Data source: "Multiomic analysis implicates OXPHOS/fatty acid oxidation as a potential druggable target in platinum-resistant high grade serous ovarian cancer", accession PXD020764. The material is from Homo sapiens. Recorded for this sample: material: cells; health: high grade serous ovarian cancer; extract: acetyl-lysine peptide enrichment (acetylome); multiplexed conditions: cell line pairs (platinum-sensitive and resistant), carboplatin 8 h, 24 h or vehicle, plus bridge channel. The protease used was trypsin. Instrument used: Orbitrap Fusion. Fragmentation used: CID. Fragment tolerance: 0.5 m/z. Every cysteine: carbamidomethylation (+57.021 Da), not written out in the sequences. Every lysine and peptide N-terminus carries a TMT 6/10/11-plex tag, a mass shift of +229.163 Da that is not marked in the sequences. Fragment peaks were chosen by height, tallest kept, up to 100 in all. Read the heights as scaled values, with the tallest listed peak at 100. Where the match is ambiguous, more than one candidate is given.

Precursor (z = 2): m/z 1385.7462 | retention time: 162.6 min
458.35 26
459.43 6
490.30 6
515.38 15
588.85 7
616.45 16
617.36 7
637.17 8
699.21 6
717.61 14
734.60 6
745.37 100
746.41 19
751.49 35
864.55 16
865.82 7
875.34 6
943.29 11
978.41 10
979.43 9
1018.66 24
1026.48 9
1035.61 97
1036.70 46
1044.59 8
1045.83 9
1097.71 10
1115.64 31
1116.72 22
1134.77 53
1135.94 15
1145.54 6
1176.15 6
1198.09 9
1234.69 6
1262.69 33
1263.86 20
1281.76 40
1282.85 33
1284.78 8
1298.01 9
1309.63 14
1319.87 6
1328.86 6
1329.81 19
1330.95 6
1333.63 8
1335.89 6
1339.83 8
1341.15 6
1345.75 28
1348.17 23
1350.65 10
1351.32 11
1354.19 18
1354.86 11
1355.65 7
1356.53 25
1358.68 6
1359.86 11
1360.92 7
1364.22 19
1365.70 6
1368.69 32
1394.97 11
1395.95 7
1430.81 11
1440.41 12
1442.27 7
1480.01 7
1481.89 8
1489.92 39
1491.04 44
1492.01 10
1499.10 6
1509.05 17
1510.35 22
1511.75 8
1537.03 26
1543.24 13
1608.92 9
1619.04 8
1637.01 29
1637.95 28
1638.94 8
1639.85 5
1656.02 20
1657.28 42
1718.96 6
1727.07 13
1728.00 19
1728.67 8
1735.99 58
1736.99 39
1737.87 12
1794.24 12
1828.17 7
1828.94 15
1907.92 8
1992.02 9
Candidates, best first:
#1 VEGTEPTTAFNLFVGNLNFNK | 99%
Mods: only the fixed ones
Molecular formula: C121[13C]8H198N28[15N]2O37
Calculated monoisotopic mass: 2769.4743 Da
Cleavages seen: 15 of 20
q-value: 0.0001
Organism: Homo sapiens
Annotation: y2 +NK (490.30), y4 +NF (751.49), y5 +L (864.55), y7 +GN (1035.61), y8 +V (1134.77), y9 +F (1281.76), y10 +L (1394.97), y11 +N (1509.05), y12 +F (1656.02), y13 +A (1727.07), y14 +T (1828.17), b2 +VE (458.35), b3 +G (515.38), b4 +T (616.45), b5 +E (745.37), b8 +PTT (1044.59), b9 +A (1115.64), b10 +F (1262.69), b12 +NL (1489.92), b13 +F (1637.01), b14 +V (1735.99), y4-NH3 (734.60), y7-NH3 (1018.66), b9-H2O (1097.71), b11-H2O (1358.68), b14-NH3 (1718.96), a10 (1234.69), a13 (1608.92), b2 13C (459.43), b4 13C (617.36), b5 13C (746.41), y7 13C (1036.70), y8 13C (1135.94), b10 13C (1263.86), y9 13C (1282.85), y10 13C (1395.95), b12 13C (1491.04), b13 13C (1637.95), b14 13C (1736.99)